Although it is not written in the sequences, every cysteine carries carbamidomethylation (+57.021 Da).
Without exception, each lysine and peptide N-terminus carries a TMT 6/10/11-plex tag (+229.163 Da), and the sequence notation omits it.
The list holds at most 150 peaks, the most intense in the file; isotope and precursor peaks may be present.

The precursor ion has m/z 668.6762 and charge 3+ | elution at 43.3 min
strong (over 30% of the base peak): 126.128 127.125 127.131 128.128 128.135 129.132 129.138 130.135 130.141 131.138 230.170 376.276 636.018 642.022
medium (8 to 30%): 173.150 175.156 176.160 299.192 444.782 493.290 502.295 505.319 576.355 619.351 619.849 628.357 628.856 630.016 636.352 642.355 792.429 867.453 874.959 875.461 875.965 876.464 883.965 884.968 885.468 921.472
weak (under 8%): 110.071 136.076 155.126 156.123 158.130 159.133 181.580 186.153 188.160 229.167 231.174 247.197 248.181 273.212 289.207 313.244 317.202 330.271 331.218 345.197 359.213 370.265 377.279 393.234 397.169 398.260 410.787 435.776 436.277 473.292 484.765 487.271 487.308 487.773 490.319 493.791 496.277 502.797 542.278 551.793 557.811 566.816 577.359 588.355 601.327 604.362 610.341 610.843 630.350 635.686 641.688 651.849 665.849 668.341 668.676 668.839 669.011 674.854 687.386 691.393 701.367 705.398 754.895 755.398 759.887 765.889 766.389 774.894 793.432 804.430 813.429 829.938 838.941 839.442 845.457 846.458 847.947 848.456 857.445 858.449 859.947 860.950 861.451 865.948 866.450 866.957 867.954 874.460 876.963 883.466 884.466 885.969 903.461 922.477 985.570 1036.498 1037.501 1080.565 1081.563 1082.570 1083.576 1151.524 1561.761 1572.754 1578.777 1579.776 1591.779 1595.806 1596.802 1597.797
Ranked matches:
  S[Phospho]VKDDESEAEK, 99%
PTMs: phosphorylation on S1; Formula: C73[13C]12H142N16[15N]3O33P; Monoisotopic mass: 2003.0069 Da; Error: -0.0 ppm; Matched intensity: 60%; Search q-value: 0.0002; Protein: RNA-binding protein musashi, putative (PF3D7_0916700, Q8I2Y5); Taxon: Plasmodium falciparum; Neutral mass: 2003.007 Da
Annotated peaks:
126.128 reporter
127.125 reporter
127.131 reporter
128.128 reporter
128.135 reporter
129.132 reporter
129.138 reporter
130.135 reporter
130.141 reporter
131.138 reporter
230.170 cleaved tag
231.174 cleaved tag isotope
376.276 y1+
377.279 y1+ isotope
397.169 b1+
398.260 b2-H3PO4+
435.776 b4-H3PO4++
436.277 b4-H3PO4++ isotope
484.765 b4++
487.308 y2-H2O+
493.290 b5-H3PO4++
493.791 b5-H3PO4++ isotope
505.319 y2+
542.278 b5++
557.811 b6-H3PO4++
576.355 y3+
577.359 y3+ isotope
601.327 b7-H3PO4++
636.018 precursor-H3PO4+++
636.352 precursor-H3PO4+++ isotope
665.849 b8-H3PO4++
668.676 precursor+++
669.011 precursor+++ isotope
687.386 y4-H2O+
701.367 b9-H3PO4++
705.398 y4+
754.895 y9++
755.398 y9++ isotope
765.889 b10-H3PO4++
766.389 b10-H3PO4++ isotope
792.429 y5+
793.432 y5+ isotope
804.430 y10++
903.461 y6-H2O+
921.472 y6+
922.477 y6+ isotope
985.570 b5-H3PO4+
1036.498 y7+
1037.501 y7+ isotope
1151.524 y8+

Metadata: The material is from Plasmodium falciparum 3D7. Sample details: strain: 3D7 DiCre PP7-HA:loxP; material: schizonts (saponin-lysed parasite pellet); medium: RPMI 1640 with Albumax II in human erythrocytes; extract: SMOAC phosphopeptide enrichment, basic reversed-phase fractionation; tmt channels: vehicle (DMSO) vs rapamycin-induced PP7 disruption, 5 each; fraction: fraction 4. The peptides result from digestion with trypsin. Acquisition: HCD on Orbitrap Eclipse.